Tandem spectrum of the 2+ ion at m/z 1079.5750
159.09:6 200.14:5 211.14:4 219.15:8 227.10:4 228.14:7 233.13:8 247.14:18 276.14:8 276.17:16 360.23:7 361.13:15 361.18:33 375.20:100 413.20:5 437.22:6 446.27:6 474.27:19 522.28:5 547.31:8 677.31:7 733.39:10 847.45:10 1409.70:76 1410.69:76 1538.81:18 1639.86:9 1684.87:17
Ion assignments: [(547.31, "y5"), (733.39, "y6"), (1409.70, "y12"), (1684.87, "y14"), (247.14, "b2"), (375.20, "b3"), (474.27, "b4"), (219.15, "a2"), (200.14, "QV-CO internal"), (228.14, "QV internal"), (276.14, "FQ internal"), (276.17, "FK internal"), (522.28, "FQVF internal"), (677.31, "PSDLTY internal"), (159.09, "W immonium")]
Best match: VFQVFKPSDLTYWTEGLK
Chance of being right: 90%
PTMs: none; Elemental formula: C104H152N22O28; Calculated monoisotopic mass: 2157.1146 Da; Error: +9.6 ppm; Explained intensity: 61%; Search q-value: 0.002; Neutral mass: 2157.135 Da; Order not fixed by the main ion series: V1-F2, F5-K6, P7-Y12, T14-K18

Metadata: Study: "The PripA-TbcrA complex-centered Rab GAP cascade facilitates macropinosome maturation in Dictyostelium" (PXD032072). Organism(s): Dictyostelium discoideum. The study identifies the PripA-TbcrA complex acting as a Rab GAP cascade during macropinosome maturation in Dictyostelium. Proteins bound to PripA-GFP were pulled down with anti-GFP beads, separated by SDS-PAGE, and each lane was cut into three slices for LC-MS/MS. Cleaved with trypsin. Acquisition: HCD on Q Exactive.